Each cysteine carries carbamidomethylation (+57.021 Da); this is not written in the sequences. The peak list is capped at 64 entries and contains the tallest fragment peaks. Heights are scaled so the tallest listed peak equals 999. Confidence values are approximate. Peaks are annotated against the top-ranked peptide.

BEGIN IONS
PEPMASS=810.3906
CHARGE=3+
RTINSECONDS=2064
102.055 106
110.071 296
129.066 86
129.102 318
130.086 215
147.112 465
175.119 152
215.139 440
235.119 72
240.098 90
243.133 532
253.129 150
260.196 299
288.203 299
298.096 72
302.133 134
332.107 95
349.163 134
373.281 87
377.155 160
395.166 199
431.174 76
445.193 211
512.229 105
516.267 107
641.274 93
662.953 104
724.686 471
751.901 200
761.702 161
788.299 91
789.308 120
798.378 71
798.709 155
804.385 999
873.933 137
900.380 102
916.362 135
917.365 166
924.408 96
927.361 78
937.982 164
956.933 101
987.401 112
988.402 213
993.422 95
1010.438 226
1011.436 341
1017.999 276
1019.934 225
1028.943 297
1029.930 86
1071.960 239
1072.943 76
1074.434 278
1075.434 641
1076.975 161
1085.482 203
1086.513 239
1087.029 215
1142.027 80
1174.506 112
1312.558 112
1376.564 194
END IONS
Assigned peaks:
147.112	y1 +K
260.196	y2 +L
373.281	y3 +L
751.901	y13^2
873.933	y15^2 +ED
937.982	y16^2 +K
1017.999	y17^2 +C
724.686	y18^3 +H
395.166	b3 +EQH
927.361	b7
993.422	b16^2
1028.943	b17^2 +A
1085.482	b18^2 +L
1142.027	b19^2 +L
129.102	y1-H2O
130.086	y1-NH3
240.098	b2-H2O
377.155	b3-H2O
1019.934	b17-H2O^2
1076.975	b18-NH3^2
102.055	a1
804.385	prec-H2O^3
129.066	internal GA
298.096	internal HC
332.107	internal EDS
110.071	imm(H)
Possible sequences: {"EQHCKEDSERLMEQQGALLK": "90%"}
Mods: only the fixed ones | Chemical formula: C99H165N31O36S2 | Calculated mass: 2428.1475 Da | From protein: Outer dense fiber protein 2 (ODF2, Q5BJF6) | Residues: 276-295 | Taxon: Homo sapiens | Precursor neutral mass: 2428.150 Da

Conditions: This sample is of Homo sapiens origin. The sample: material: ejaculated spermatozoa. The peptides result from digestion with trypsin. The peptide ions were fragmented by HCD.